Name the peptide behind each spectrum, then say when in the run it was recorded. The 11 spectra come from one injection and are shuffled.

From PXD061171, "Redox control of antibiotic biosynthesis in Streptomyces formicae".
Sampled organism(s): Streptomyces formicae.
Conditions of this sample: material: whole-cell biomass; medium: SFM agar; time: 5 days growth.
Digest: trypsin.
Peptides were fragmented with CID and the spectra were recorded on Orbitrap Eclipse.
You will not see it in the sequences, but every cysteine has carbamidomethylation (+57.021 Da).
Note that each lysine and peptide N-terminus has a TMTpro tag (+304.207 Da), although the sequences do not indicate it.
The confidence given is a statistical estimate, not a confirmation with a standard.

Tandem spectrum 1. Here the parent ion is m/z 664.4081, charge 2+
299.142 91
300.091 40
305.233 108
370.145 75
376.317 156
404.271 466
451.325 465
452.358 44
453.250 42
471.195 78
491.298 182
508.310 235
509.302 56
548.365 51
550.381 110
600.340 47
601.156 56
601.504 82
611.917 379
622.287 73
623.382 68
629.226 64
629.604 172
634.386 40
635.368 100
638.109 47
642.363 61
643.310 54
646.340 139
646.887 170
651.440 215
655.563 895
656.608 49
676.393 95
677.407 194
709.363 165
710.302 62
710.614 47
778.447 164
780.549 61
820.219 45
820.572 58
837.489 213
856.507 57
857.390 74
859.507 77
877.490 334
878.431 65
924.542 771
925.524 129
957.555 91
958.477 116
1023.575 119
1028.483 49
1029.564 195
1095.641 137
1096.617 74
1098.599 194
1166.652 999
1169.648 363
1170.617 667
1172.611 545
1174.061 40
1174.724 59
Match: VSGETVK
Chance of being right: 99%
Runners-up: none close
Ions assigned:
y1	451.325
y2	550.381
y3	651.440
y5	837.489
y6	924.542
b1	404.271
b2	491.298
b5	778.447
b6	877.490
y3-NH3	634.386
b6-H2O	859.507
Retention time: 49.3 min

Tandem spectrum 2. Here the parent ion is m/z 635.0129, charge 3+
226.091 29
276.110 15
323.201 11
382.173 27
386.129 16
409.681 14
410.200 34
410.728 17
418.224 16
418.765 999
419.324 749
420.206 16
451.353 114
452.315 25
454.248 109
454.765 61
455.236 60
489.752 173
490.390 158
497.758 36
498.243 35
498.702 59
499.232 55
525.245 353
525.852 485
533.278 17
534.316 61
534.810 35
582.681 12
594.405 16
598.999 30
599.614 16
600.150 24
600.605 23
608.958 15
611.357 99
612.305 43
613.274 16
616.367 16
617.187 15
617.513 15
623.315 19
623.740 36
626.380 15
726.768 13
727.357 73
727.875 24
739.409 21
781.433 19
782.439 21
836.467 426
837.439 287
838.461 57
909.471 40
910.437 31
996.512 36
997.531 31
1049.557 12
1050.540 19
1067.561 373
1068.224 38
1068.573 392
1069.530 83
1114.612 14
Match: EVTFQSAPQCK
Chance of being right: 99%
Runners-up: none close
Ions assigned:
y2	611.357
y3	739.409
y4	836.467
y5²⁺	454.248
y6²⁺	497.758
b4	781.433
b5	909.471
b6	996.512
b7	1067.561
b3-H2O	616.367
b7-H2O	1049.557
b7-NH3	1050.540
b6 iso1	997.531
b7 iso1	1068.573
Retention time: 58.1 min

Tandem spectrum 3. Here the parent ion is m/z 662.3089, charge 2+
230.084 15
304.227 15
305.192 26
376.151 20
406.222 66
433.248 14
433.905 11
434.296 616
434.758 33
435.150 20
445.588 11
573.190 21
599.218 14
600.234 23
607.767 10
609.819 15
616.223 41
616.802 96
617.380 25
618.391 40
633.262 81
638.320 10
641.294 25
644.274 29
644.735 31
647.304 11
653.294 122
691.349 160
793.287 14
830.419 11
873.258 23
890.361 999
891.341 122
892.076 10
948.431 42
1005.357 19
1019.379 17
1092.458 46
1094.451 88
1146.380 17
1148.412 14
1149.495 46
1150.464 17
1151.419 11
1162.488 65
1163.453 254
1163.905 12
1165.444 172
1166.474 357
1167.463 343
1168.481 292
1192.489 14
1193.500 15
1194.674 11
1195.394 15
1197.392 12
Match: EPCPCGSGR
Chance of being right: 99%
Runners-up: none close
Ions assigned:
y6	633.262
y7	793.287
y8	890.361
b3	691.349
b5	948.431
b7	1092.458
b8	1149.495
precursor-H2O²⁺	653.294
Retention time: 32.2 min

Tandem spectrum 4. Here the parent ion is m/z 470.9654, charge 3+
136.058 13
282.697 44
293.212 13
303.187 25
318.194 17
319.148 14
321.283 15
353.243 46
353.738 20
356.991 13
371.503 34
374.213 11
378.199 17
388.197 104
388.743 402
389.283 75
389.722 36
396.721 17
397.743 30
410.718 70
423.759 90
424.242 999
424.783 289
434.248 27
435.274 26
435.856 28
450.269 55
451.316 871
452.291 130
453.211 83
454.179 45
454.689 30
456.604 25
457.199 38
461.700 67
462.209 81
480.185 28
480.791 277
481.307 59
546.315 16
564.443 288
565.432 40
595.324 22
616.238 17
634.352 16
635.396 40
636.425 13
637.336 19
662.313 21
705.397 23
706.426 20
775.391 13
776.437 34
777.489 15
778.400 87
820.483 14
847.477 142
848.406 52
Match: ETVAAALK
Chance of being right: 99%
Runners-up: none close
Ions assigned:
y1	451.316
y2²⁺	282.697
y4²⁺	353.738
y5	777.489
b1	434.248
b3	634.352
b4	705.397
b5	776.437
b6	847.477
y7-NH3²⁺	480.791
Retention time: 64.2 min

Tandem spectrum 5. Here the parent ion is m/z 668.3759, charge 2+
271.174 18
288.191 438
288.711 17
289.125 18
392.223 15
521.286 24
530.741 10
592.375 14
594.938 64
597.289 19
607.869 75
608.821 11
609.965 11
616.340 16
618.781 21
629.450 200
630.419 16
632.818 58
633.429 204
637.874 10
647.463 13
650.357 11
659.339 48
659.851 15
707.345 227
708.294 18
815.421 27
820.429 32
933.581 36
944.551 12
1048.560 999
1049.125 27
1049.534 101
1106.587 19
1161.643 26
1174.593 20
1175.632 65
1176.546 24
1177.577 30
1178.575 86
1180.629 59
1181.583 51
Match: SEADLLDIR
Chance of being right: 99%
Runners-up: none close
Ions assigned:
y2	288.191
b2	521.286
b4	707.345
b5	820.429
b7	1048.560
b8	1161.643
y2-NH3	271.174
precursor-NH3²⁺	659.851
Retention time: 70.0 min

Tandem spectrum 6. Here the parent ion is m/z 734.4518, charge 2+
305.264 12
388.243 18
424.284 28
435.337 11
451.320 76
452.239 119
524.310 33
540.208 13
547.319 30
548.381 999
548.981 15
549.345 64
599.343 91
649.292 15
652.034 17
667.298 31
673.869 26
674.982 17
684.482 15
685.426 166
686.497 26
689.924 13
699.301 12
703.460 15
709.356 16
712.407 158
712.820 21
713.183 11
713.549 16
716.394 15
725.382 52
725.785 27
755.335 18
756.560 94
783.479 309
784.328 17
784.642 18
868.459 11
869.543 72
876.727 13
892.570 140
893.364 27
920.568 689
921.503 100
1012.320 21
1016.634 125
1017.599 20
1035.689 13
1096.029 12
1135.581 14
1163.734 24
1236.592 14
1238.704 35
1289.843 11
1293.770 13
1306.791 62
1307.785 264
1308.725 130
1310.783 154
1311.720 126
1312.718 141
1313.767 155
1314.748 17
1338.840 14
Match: FFLAHPK
Chance of being right: 99%
Runners-up: none close
Ions assigned:
y1	451.320
y2	548.381
y3	685.426
y5	869.543
y6	1016.634
b2	599.343
b3	712.407
b4	783.479
b5	920.568
b6	1017.599
a1	424.284
Retention time: 68.2 min

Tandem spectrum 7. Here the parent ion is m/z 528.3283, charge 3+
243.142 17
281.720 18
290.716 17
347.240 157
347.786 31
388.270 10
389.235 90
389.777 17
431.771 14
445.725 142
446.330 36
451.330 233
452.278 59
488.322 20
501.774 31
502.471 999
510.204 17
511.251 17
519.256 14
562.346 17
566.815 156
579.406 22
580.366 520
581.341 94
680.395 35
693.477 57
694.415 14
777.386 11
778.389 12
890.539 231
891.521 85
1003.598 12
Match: LFDPLIEK
Chance of being right: 99%
Runners-up: none close
Ions assigned:
y1	451.330
y2	580.366
y3	693.477
y3²⁺	347.240
y5²⁺	452.278
y7³⁺	389.235
b3	680.395
b5	890.539
b6	1003.598
y2-H2O	562.346
Retention time: 93.2 min

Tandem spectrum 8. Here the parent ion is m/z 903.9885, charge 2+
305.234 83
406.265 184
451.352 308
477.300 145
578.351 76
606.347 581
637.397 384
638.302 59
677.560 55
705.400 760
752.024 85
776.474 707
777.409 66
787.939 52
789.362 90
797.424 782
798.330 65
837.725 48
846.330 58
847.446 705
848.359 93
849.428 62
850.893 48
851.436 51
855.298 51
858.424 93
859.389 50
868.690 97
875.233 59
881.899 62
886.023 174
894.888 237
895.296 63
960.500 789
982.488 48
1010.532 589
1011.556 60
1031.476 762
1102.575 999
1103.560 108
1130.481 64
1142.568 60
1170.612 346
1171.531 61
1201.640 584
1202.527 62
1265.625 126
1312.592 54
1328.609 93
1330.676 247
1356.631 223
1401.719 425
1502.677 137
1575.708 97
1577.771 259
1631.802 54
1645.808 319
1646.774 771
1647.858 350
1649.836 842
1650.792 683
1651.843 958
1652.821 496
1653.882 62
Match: TAEVAAYCWK
Chance of being right: 99%
Runners-up: none close
Ions assigned:
y2	637.397
y3	797.424
y4	960.500
y6	1102.575
y7	1201.640
y8	1330.676
y9	1401.719
b1	406.265
b2	477.300
b3	606.347
b4	705.400
b5	776.474
b7	1010.532
b8	1170.612
b9	1356.631
a3	578.351
y6 iso1	1103.560
Retention time: 71.1 min

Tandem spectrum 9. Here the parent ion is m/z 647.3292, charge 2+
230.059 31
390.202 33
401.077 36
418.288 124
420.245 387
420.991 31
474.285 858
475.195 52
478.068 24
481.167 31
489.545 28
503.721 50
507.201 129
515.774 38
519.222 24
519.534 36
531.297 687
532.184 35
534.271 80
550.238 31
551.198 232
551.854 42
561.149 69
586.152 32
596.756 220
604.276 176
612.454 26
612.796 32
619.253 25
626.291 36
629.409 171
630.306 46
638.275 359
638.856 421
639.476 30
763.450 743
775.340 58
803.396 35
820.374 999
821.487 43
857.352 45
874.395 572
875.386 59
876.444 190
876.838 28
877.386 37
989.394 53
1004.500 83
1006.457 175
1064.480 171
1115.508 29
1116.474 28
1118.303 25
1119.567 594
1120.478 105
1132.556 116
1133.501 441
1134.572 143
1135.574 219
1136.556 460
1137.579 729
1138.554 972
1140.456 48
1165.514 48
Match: DNGNDWIR
Chance of being right: 99%
Runners-up: none close
Ions assigned:
y3	474.285
y7	874.395
b1	420.245
b2	534.271
b5	820.374
b6	1006.457
b7	1119.567
b6-NH3	989.394
y7 iso1	875.386
Retention time: 54.1 min

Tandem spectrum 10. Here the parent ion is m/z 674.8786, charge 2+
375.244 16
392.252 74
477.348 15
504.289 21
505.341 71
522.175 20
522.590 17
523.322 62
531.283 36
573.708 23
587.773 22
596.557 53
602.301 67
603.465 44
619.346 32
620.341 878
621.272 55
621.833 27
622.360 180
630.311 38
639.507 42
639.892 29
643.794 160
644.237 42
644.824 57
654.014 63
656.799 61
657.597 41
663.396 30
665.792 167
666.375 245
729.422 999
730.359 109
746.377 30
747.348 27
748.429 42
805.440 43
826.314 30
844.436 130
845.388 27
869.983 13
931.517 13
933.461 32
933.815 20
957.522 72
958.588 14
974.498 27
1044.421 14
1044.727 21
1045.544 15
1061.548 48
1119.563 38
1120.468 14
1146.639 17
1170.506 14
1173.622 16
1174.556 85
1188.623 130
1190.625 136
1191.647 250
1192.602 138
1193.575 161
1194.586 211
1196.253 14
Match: SLDGAGQQLR
Chance of being right: 99%
Runners-up: none close
Ions assigned:
y7	729.422
y8	844.436
y9	957.522
b1	392.252
b2	505.341
b3	620.341
b5	748.429
b6	805.440
b7	933.461
b8	1061.548
a2	477.348
precursor-NH3²⁺	666.375
Retention time: 46.9 min

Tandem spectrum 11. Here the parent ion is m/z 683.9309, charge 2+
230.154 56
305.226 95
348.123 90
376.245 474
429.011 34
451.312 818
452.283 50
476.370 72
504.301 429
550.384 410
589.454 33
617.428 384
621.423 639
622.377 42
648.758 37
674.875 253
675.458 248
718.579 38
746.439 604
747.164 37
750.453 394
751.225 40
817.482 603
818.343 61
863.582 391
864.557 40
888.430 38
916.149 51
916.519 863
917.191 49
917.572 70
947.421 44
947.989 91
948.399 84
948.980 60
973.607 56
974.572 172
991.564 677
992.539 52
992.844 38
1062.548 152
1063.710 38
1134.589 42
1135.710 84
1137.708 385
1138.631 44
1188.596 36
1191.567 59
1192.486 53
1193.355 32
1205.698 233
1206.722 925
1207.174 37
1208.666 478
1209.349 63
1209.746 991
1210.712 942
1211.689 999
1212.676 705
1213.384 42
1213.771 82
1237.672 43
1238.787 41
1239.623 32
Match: AQLEAVK
Chance of being right: 99%
Runners-up: none close
Ions assigned:
y1	451.312
y2	550.384
y3	621.423
y4	750.453
y5	863.582
y6	991.564
b1	376.245
b2	504.301
b4	746.439
b5	817.482
b6	916.519
y6-H2O	973.607
y6-NH3	974.572
Retention time: 57.7 min